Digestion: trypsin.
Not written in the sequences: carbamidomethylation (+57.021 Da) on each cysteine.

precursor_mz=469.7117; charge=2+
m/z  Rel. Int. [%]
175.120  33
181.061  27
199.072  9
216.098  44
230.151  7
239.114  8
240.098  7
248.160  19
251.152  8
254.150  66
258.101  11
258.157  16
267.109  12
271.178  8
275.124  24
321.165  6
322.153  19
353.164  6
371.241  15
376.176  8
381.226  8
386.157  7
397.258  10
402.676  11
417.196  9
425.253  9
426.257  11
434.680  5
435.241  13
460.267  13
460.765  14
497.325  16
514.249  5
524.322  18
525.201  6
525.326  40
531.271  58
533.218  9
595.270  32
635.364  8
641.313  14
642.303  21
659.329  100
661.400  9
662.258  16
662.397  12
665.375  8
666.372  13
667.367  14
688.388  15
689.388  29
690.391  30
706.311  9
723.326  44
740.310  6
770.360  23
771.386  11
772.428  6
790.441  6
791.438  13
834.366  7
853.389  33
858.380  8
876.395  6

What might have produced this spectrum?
{"SQQCLM[Oxidation]R": "99%"}

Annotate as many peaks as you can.
659.329  y5-CH4SO
531.271  y4-CH4SO
216.098  b2
723.326  y5
175.120  y1
595.270  y4
322.153  y2
258.157  y2-CH4SO
371.241  y3-CH4SO
435.241  y3
706.311  y5-NH3
199.072  b2-NH3
834.366  y6-NH3